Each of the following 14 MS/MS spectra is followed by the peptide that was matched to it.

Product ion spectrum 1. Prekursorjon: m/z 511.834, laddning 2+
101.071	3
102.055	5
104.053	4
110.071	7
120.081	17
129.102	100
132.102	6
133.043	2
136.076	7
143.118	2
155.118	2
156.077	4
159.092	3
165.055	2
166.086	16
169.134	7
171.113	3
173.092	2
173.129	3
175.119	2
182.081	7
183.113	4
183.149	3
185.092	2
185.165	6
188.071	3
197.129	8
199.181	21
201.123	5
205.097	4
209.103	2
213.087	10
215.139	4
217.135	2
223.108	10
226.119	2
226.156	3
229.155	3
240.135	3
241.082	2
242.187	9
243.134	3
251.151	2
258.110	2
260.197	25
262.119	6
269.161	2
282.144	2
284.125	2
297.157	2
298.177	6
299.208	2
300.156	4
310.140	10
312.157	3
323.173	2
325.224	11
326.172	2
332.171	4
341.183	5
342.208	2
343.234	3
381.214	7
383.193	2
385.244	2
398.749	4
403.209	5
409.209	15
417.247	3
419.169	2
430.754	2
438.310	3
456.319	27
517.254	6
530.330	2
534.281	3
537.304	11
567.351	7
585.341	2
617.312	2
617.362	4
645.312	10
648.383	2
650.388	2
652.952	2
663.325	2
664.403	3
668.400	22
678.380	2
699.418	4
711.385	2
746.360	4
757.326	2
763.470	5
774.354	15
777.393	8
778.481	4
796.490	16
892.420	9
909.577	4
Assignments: 132.102 y1, 260.197 y2, 456.319 y4, 668.400 y6, 796.490 y7, 398.749 y7²⁺, 909.577 y8, 567.351 b5, 664.403 b6, 763.470 b7, 242.187 y2-H2O, 438.310 y4-H2O, 650.388 y6-H2O, 778.481 y7-H2O, 199.181 a2, 310.140 internal PDP, 312.157 internal DPV, 325.224 internal PVK, 341.183 internal KPD, 409.209 internal PDPV, 537.304 internal PDPVK
Peptide: ILKPDPVKL, high
Molecular formula: C49H87N11O12 | Measured neutral mass: 1021.653 Da | Order taken from the database: P4-D5

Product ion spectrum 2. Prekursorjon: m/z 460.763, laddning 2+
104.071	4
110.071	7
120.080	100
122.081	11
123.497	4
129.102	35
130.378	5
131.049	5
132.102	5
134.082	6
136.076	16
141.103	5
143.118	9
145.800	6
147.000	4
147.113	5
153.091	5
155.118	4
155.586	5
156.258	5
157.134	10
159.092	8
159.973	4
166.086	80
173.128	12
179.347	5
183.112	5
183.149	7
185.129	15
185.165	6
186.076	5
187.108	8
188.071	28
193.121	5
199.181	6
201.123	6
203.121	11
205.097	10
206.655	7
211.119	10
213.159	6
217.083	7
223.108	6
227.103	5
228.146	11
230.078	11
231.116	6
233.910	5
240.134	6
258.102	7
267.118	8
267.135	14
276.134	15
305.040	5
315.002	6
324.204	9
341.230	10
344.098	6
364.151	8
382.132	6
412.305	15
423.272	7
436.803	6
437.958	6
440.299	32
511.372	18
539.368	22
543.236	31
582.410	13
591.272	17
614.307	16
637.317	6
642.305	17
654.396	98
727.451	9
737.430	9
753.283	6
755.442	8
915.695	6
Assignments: 166.086 y1, 267.135 y2, 228.146 b2, 341.230 b3, 440.299 b4, 539.368 b5, 654.396 b6, 755.442 b7, 364.151 y3-H2O, 211.119 b2-NH3, 324.204 b3-NH3, 423.272 b4-NH3, 737.430 b7-H2O, 412.305 a4, 511.372 a5, 727.451 a7, 185.165 internal LV-CO, 213.159 internal LV, 217.083 internal DT, 120.080 imm(F)
Peptide: ARLVVDTF, high
Molecular formula: C42H69N11O12 | Measured neutral mass: 919.511 Da | Order taken from the database: A1-R2

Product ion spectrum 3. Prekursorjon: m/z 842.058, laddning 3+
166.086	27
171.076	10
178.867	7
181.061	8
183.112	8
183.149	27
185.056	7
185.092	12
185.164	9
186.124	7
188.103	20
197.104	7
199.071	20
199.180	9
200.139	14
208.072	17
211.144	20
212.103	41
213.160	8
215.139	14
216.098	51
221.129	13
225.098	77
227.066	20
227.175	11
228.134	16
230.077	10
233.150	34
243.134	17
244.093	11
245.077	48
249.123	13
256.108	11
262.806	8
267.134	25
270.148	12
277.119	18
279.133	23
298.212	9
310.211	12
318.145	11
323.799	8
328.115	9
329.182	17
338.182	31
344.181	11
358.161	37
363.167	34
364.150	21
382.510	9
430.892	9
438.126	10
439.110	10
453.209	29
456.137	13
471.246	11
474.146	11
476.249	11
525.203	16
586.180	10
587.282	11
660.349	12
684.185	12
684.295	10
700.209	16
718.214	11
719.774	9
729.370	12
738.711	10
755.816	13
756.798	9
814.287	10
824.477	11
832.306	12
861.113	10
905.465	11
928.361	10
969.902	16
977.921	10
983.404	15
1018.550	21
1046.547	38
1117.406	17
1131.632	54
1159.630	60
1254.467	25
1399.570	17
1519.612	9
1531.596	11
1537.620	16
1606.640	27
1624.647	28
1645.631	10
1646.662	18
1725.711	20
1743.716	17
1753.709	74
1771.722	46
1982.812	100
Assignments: 233.150 y2, 225.098 b2, 338.182 b3, 453.209 b4, 1117.406 b11, 1254.467 b12, 719.774 b14²⁺, 1537.620 b15, 1624.647 b16, 1771.722 b17, 1982.812 b19, 215.139 y2-H2O, 1519.612 b15-H2O, 1606.640 b16-H2O, 1753.709 b17-H2O, 983.404 b19-NH3²⁺, 197.104 a2, 1743.716 a17, 310.211 internal PLV
Peptide: SHIDMGGC[Carbamidomethyl]SGDHPSVSFPNPLVTL, fairly high
Molecular formula: C108H166N30O36S2 | Measured neutral mass: 2523.152 Da | Order taken from the database: S1-H2, M5-D11, P13-S14, P18-N19, P20-V22, T23-L24

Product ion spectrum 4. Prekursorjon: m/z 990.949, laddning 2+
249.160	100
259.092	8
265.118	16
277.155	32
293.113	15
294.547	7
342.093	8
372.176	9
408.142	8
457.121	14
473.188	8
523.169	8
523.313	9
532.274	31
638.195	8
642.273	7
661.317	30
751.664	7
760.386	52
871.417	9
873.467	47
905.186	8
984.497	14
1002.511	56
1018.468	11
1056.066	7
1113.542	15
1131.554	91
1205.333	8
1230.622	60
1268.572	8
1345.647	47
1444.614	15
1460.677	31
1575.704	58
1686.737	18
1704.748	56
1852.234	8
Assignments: 532.274 y4, 661.317 y5, 760.386 y6, 873.467 y7, 1002.511 y8, 1131.554 y9, 1230.622 y10, 1345.647 y11, 1460.677 y12, 1575.704 y13, 1704.748 y14, 277.155 b2, 984.497 y8-H2O, 1113.542 y9-H2O, 1686.737 y14-H2O, 249.160 a2, 259.092 internal EE, 265.118 internal YE-CO, 293.113 internal YE, 372.176 internal EEL, 408.142 internal YED, 473.188 internal DVEE, 523.169 internal YEDD
Peptide: LYEDDDVEELVERDEL, high
Molecular formula: C84H129N19O36 | Measured neutral mass: 1979.883 Da | Order taken from the database: L1-Y2, R13-L16

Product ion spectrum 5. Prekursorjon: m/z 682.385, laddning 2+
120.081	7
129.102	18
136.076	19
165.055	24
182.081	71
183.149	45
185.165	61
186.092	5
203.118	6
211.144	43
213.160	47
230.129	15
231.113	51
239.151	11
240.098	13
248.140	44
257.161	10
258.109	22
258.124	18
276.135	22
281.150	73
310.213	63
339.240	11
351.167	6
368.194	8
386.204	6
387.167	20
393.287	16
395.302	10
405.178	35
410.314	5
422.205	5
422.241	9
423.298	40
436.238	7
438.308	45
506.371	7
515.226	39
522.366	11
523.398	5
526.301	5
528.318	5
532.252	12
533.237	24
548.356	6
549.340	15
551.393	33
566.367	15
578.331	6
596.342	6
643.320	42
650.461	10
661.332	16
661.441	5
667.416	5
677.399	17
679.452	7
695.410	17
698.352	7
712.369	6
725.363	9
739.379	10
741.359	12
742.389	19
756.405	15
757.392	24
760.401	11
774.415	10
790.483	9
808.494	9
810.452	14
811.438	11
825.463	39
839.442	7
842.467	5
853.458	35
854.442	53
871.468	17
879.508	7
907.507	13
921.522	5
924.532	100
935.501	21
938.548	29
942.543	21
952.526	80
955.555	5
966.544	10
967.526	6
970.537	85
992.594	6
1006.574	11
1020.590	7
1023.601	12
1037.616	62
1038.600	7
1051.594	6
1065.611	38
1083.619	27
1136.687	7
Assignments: 182.081 y1, 281.150 y2, 276.135 b2, 405.178 b3, 533.237 b4, 661.332 b5, 871.468 b7, 436.238 b7²⁺, 970.537 b8, 1083.619 b9, 258.124 b2-H2O, 387.167 b3-H2O, 515.226 b4-H2O, 643.320 b5-H2O, 741.359 b6-NH3, 853.458 b7-H2O, 854.442 b7-NH3, 952.526 b8-H2O, 1065.611 b9-H2O, 248.140 a2, 942.543 a8, 310.213 internal PIV, 339.240 internal KPI, 368.194 internal EQK-H2O, 386.204 internal EQK, 423.298 internal PIVI, 438.308 internal KPIV, 522.366 internal PIVIV, 120.081 imm(F), 136.076 imm(Y)
Peptide: QFEQKPIVIVY, high
Molecular formula: C66H102N14O17 | Measured neutral mass: 1362.755 Da | Order taken from the database: Q1-F2, P6-I7

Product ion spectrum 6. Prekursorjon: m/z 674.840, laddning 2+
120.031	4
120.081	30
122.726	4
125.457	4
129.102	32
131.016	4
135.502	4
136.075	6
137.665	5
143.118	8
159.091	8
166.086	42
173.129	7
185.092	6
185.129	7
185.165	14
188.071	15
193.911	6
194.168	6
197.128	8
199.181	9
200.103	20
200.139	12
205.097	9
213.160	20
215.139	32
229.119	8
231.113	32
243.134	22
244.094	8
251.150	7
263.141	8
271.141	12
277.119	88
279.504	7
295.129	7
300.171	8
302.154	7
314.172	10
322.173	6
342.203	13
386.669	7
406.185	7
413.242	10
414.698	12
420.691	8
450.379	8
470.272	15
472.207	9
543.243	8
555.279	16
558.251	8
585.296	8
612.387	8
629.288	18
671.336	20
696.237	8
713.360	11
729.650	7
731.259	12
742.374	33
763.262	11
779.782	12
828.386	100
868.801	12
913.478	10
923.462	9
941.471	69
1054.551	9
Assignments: 166.086 y1, 295.129 y2, 200.103 b2, 271.141 b3, 470.272 b5, 585.296 b6, 713.360 b8, 828.386 b9, 414.698 b9²⁺, 941.471 b10, 1054.551 b11, 277.119 y2-H2O, 406.185 b9-NH3²⁺, 923.462 b10-H2O, 913.478 a10, 200.139 internal AK, 215.139 internal IE-CO, 229.119 internal DL, 243.134 internal IE, 244.094 internal ADG, 342.203 internal DLI, 413.242 internal ADLI, 120.081 imm(F)
Peptide: AQAKADGADLIEF, high
Molecular formula: C59H93N15O21 | Measured neutral mass: 1347.665 Da | Order taken from the database: A1-Q2, K4-A5, G7-A8

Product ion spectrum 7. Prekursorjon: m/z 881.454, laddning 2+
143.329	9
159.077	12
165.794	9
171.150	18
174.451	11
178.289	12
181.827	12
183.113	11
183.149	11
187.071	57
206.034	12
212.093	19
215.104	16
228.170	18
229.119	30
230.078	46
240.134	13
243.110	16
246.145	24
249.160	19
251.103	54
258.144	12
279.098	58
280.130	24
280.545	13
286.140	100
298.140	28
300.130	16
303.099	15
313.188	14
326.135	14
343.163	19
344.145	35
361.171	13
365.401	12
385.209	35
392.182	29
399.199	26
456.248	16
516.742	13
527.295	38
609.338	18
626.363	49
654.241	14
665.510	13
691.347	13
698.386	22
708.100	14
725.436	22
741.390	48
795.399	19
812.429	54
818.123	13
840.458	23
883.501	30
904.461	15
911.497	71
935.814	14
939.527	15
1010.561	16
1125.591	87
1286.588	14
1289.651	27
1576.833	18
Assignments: 246.145 y2, 361.171 y3, 187.071 b2, 286.140 b3, 385.209 b4, 698.386 b7, 812.429 b8, 911.497 b9, 456.248 b9²⁺, 1010.561 b10, 1125.591 b11, 229.119 y2-NH3, 343.163 y3-H2O, 344.145 y3-NH3, 795.399 b8-NH3, 159.077 a2, 258.144 a3, 883.501 a9, 300.130 internal GQN, 313.188 internal NVV, 392.182 internal DYI, 399.199 internal GQNV
Peptide: GEVVKGQNVVDYIDNL, high
Molecular formula: C77H124N20O27 | Measured neutral mass: 1760.893 Da | Order taken from the database: G1-E2, K5-Q7, Y12-I13, N15-L16

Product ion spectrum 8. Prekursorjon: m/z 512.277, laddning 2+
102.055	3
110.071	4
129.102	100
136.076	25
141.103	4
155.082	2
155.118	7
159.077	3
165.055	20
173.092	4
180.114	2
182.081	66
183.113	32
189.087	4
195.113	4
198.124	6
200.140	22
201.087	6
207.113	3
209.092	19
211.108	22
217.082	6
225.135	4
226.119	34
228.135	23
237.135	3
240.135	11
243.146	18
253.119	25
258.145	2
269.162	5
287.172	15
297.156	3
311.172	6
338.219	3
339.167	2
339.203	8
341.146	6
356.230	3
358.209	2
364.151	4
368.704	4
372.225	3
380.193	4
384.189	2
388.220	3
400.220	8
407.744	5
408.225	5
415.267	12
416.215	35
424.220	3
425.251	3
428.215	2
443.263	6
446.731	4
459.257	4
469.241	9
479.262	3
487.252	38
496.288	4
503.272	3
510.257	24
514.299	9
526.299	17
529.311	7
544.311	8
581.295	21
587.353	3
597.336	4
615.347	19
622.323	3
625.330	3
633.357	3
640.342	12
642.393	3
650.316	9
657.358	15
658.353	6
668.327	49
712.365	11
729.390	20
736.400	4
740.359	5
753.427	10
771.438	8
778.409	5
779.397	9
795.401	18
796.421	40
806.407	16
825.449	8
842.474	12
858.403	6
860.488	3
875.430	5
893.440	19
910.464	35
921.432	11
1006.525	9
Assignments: 182.081 y1, 253.119 y2, 510.257 y4, 581.295 y5, 668.327 y6, 796.421 y7, 910.464 y8, 228.135 b2, 356.230 b3, 443.263 b4, 514.299 b5, 642.393 b6, 771.438 b7, 842.474 b8, 364.151 y3-H2O, 650.316 y6-H2O, 778.409 y7-H2O, 779.397 y7-NH3, 893.440 y8-NH3, 446.731 y8-H2O²⁺, 211.108 b2-NH3, 338.219 b3-H2O, 339.203 b3-NH3, 425.251 b4-H2O, 496.288 b5-H2O, 753.427 b7-H2O, 825.449 b8-NH3, 200.140 a2, 415.267 a4, 503.272 prec-H2O²⁺, 159.077 internal SA, 173.092 internal EA-CO, 201.087 internal EA, 240.135 internal KE-H2O, 243.146 internal NK, 258.145 internal KE, 269.162 internal KSA-H2O, 287.172 internal KSA, 400.220 internal AKEA, 416.215 internal SAKE, 102.055 imm(E), 136.076 imm(Y)
Peptide: LNKSAKEAY, high
Molecular formula: C45H74N12O15 | Measured neutral mass: 1022.539 Da | Order taken from the database: none

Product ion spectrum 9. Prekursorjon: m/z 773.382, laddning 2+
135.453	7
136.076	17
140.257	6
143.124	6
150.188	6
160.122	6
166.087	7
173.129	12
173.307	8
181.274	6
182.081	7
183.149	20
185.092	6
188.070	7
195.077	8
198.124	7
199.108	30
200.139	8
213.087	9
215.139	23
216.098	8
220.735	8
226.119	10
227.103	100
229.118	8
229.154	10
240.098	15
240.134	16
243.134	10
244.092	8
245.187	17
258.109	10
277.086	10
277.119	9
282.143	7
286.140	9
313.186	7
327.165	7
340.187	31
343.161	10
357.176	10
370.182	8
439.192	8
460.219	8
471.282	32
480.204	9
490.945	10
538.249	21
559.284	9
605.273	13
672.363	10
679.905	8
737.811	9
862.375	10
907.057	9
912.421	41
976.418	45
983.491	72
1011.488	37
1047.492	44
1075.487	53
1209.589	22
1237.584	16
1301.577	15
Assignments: 245.187 y2, 471.282 y4, 605.273 b5, 862.375 b7, 976.418 b8, 1075.487 b9, 538.249 b9²⁺, 1301.577 b11, 912.421 b8-CH4SO, 480.204 b8-NH3²⁺, 1011.488 b9-CH4SO, 1237.584 b11-CH4SO, 1047.492 a9, 340.187 internal PEI
Peptide: SRM[Oxidation]VDEQNVPEIL, fairly high
Molecular formula: C64H108N18O24S | Measured neutral mass: 1544.749 Da | Order taken from the database: S1-D5, E6-Q7, P10-E11

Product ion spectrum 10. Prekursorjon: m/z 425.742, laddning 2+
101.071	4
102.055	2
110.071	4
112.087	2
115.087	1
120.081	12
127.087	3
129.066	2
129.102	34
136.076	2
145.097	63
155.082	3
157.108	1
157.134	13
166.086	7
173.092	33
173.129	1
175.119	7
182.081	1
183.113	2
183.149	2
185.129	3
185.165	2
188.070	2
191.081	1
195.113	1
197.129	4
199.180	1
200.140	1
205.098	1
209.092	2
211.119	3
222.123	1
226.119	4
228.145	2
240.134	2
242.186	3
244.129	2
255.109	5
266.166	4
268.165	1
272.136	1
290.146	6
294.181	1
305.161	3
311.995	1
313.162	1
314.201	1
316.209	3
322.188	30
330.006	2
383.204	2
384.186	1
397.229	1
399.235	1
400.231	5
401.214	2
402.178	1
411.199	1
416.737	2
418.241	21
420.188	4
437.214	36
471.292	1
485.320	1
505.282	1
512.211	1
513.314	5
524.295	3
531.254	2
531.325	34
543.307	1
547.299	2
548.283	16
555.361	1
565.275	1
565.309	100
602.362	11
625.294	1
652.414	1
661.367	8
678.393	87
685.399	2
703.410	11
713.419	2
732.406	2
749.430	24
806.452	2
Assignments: 166.086 y1, 322.188 y2, 437.214 y3, 565.309 y4, 678.393 y5, 749.430 y6, 173.092 b2, 685.399 b6, 305.161 y2-NH3, 420.188 y3-NH3, 547.299 y4-H2O, 548.283 y4-NH3, 661.367 y5-NH3, 732.406 y6-NH3, 155.082 b2-H2O, 268.165 b3-H2O, 145.097 a2, 416.737 prec-H2O²⁺, 157.134 internal AL-CO, 185.129 internal AL, 242.186 internal LK, 244.129 internal KD, 272.136 internal DR, 400.231 internal KDR, 513.314 internal LKDR, 112.087 imm(R-NH3), 120.081 imm(F)
Peptide: TALKDRF, high
Molecular formula: C38H63N11O11 | Measured neutral mass: 849.469 Da | Order taken from the database: none

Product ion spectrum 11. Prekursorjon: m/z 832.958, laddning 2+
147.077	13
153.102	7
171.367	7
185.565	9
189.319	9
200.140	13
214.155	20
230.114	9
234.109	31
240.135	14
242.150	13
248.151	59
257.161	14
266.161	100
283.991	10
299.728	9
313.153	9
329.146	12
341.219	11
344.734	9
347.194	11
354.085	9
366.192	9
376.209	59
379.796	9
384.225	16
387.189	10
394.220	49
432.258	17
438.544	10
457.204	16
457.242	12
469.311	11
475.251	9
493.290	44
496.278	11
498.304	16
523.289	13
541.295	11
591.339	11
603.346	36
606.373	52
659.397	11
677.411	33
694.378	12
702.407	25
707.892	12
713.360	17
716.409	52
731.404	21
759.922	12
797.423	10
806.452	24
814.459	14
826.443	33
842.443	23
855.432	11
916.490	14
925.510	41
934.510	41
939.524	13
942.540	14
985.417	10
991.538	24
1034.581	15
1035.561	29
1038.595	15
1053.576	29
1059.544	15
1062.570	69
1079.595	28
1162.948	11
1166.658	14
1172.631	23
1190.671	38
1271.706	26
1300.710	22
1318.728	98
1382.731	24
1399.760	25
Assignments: 147.077 y1, 234.109 y2, 347.194 y3, 475.251 y4, 603.346 y5, 731.404 y7, 1059.544 y10, 1172.631 y11, 1271.706 y12, 1399.760 y13, 266.161 b2, 394.220 b3, 493.290 b4, 606.373 b5, 677.411 b6, 806.452 b7, 934.510 b8, 991.538 b9, 1062.570 b10, 1190.671 b11, 1318.728 b12, 716.409 b13²⁺, 759.922 b14²⁺, 457.242 y4-H2O, 842.443 y8-NH3, 1382.731 y13-NH3, 248.151 b2-H2O, 376.209 b3-H2O, 659.397 b6-H2O, 1300.710 b12-H2O, 707.892 b13-NH3²⁺, 1034.581 a10, 200.140 internal AK, 214.155 internal QI-CO, 242.150 internal QI, 257.161 internal KQ, 329.146 internal AEQ, 341.219 internal QVL, 469.311 internal KQVL
Peptide: HKQVLAEQGAKQISQ, high
Molecular formula: C71H121N23O23 | Measured neutral mass: 1663.901 Da | Order taken from the database: H1-K2

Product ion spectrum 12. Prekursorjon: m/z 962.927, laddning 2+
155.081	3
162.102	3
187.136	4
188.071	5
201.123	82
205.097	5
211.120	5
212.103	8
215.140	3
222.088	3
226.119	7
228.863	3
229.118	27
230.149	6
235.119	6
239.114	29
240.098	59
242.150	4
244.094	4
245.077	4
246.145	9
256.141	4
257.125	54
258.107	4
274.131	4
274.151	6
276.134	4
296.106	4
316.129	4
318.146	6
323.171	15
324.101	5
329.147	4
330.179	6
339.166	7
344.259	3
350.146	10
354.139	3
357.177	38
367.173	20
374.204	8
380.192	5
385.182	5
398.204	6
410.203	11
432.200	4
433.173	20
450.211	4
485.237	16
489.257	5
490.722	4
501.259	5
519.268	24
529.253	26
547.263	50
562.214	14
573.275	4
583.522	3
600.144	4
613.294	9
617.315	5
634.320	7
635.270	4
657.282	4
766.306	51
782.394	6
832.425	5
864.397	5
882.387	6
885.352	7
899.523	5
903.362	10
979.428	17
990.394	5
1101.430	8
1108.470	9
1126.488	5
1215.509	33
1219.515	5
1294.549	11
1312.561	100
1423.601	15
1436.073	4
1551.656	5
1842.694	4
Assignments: 205.097 y1, 766.306 y6, 903.362 y7, 990.394 y8, 1215.509 y10, 1312.561 y11, 229.118 b2, 357.177 b3, 485.237 b4, 613.294 b5, 316.129 y2-H2O, 885.352 y7-H2O, 1101.430 y9-NH3, 1294.549 y11-H2O, 1423.601 y12-NH3, 1551.656 y13-NH3, 339.166 b3-H2O, 201.123 a2, 155.081 internal PG, 226.119 internal QP, 235.119 internal HP, 242.150 internal IQ, 245.077 internal DE, 257.125 internal QQ, 318.146 internal PGY, 323.171 internal QPP, 385.182 internal QQQ, 410.203 internal PPQS, 433.173 internal PGYD, 450.211 internal PQSH, 547.263 internal PPQSH, 562.214 internal PGYDE
Peptide: DIQQQPPQSHPGYDEW, high
Molecular formula: C85H117N23O29 | Measured neutral mass: 1923.839 Da | Order taken from the database: D1-I2, P7-Q8, P11-E15

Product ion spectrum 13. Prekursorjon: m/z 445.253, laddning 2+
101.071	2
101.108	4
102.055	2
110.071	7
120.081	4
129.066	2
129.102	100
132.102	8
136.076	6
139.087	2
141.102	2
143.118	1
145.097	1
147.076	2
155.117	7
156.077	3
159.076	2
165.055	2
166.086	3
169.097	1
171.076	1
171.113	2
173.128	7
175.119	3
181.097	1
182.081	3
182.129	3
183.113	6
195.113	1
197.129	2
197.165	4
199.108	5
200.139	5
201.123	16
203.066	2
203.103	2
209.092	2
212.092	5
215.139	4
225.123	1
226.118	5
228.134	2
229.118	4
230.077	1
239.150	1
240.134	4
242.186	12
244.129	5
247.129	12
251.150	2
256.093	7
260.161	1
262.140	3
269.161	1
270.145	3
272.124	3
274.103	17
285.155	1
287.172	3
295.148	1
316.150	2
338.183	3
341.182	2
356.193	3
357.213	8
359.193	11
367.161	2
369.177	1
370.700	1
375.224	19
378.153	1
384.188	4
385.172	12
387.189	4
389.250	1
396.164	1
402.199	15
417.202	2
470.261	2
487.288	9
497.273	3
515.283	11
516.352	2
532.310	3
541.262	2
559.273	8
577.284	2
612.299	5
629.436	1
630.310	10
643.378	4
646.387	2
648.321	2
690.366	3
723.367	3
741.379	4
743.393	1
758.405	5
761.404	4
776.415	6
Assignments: 132.102 y1, 247.129 y2, 375.224 y3, 690.366 y6, 761.404 y7, 200.139 b2, 287.172 b3, 402.199 b4, 515.283 b5, 643.378 b6, 758.405 b7, 229.118 y2-H2O, 357.213 y3-H2O, 743.393 y7-H2O, 182.129 b2-H2O, 183.113 b2-NH3, 269.161 b3-H2O, 270.145 b3-NH3, 384.188 b4-H2O, 385.172 b4-NH3, 497.273 b5-H2O, 741.379 b7-NH3, 370.700 b7-H2O²⁺, 101.108 a1, 487.288 a5, 256.093 internal ASD-H2O, 274.103 internal ASD, 316.150 internal SDI, 387.189 internal ASDI
Peptide: KASDIKDL, high
Molecular formula: C38H68N10O14 | Measured neutral mass: 888.491 Da | Order taken from the database: none

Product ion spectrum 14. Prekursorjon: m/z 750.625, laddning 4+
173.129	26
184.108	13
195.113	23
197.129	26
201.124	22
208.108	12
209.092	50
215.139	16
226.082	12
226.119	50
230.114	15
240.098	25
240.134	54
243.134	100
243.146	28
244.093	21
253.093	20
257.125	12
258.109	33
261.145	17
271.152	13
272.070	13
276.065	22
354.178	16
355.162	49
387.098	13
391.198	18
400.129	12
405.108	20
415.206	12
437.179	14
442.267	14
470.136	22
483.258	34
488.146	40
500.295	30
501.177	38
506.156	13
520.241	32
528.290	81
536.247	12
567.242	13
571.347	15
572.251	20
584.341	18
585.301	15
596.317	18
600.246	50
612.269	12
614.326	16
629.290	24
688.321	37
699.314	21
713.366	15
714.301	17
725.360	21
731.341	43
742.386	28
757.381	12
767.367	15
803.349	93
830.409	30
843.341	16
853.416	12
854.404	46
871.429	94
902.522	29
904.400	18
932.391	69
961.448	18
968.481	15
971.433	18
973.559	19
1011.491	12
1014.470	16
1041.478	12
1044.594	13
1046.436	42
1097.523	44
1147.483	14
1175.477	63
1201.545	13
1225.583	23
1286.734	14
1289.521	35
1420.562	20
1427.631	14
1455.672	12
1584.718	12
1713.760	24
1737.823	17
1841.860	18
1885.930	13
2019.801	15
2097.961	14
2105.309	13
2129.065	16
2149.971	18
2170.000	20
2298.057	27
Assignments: 261.145 y2, 902.522 y8, 973.559 y9, 1044.594 y10, 1286.734 y12, 2129.065 y19, 243.146 b2, 614.326 b5, 742.386 b6, 871.429 b7, 968.481 b8, 1097.523 b9, 1225.583 b10, 1455.672 b12, 1584.718 b13, 1713.760 b14, 1841.860 b15, 2097.961 b18, 2298.057 b20, 243.134 y2-H2O, 1885.930 y17-NH3, 226.119 b2-NH3, 596.317 b5-H2O, 725.360 b6-NH3, 853.416 b7-H2O, 854.404 b7-NH3, 257.125 internal NAA, 355.162 internal QEP, 442.267 internal AEKI, 714.301 internal PEQTEE
Peptide: NKNKEQEPEQTEEEKNAAAEKISIEL, high
Molecular formula: C125H207N35O50 | Measured neutral mass: 2998.471 Da | Order taken from the database: N1-K2, N3-E5, T11-E12, A19-E20, K21-I24, E25-L26

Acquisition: Origin (species): Caenorhabditis elegans. The proteins were cleaved with chymotrypsin.